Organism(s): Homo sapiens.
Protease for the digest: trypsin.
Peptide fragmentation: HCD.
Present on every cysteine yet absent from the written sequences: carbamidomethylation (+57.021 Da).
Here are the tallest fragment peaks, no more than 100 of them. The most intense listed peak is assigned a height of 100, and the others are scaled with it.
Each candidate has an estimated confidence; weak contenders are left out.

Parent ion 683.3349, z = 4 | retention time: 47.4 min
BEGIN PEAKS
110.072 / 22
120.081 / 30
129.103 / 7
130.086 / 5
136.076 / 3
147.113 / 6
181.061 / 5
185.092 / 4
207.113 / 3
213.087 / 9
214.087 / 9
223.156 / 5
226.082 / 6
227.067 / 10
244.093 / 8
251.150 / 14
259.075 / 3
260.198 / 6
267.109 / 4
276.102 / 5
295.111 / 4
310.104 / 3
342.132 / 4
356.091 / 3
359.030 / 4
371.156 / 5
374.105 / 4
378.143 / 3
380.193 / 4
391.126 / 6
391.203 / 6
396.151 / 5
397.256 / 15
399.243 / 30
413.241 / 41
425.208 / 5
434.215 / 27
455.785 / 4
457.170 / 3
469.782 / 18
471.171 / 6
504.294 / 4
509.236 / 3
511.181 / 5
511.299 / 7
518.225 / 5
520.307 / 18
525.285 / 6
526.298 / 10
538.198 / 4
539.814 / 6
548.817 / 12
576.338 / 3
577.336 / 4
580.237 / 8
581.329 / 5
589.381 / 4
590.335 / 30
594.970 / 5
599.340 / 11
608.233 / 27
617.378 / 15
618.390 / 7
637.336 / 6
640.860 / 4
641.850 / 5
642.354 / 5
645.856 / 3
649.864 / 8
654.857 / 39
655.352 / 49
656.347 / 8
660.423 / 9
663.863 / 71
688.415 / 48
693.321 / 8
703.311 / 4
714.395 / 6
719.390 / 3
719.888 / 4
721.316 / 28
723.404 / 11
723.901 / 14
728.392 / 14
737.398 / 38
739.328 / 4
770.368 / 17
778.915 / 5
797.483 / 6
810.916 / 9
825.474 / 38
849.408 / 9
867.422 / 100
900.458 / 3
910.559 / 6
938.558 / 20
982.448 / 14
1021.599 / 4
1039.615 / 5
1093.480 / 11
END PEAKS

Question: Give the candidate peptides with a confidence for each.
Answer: SFRILAHLTGTEFM[Oxidation]QDPDEEHLK
P(correct): 99%

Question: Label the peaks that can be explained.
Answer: 110.072 [imm H], 120.081 [imm F], 129.103 [y1-H2O], 130.086 [y1-NH3], 147.113 [y1], 185.092 [internal DP-CO], 207.113 [a2], 213.087 [internal DP], 223.156 [internal HL-CO], 244.093 [internal QD], 251.150 [internal HL], 260.198 [y2], 267.109 [internal EH], 276.102 [internal M[Oxidation]Q], 295.111 [internal FM[Oxidation]], 342.132 [internal PDE], 378.143 [internal EEH-H2O], 380.193 [internal EHL], 391.126 [internal M[Oxidation]QD], 396.151 [internal EEH], 397.256 [y3], 413.241 [b7²⁺], 425.208 [y7-H2O²⁺], 434.215 [y7²⁺], 469.782 [b8²⁺], 471.171 [internal PDEE], 504.294 [b4], 509.236 [internal EEHL], 511.181 [internal DEEH], 511.299 [b9-H2O²⁺], 520.307 [b9²⁺], 526.298 [y4], 538.198 [internal FM[Oxidation]QD], 539.814 [b10-H2O²⁺], 548.817 [b10²⁺], 589.381 [a5], 590.335 [b11-H2O²⁺], 599.340 [b11²⁺], 608.233 [internal PDEEH], 617.378 [b5], 637.336 [y5-H2O], 654.857 [b12-H2O²⁺], 660.423 [a6], 663.863 [b12²⁺], 688.415 [b6], 721.316 [internal PDEEHL], 728.392 [b13-H2O²⁺], 737.398 [b13²⁺], 770.368 [y6], 797.483 [a7], 810.916 [b14²⁺], 825.474 [b7], 849.408 [y7-H2O], 867.422 [y7], 910.559 [a8], 938.558 [b8], 982.448 [y8], 1021.599 [b9-H2O], 1039.615 [b9], 1093.480 [y9-NH3]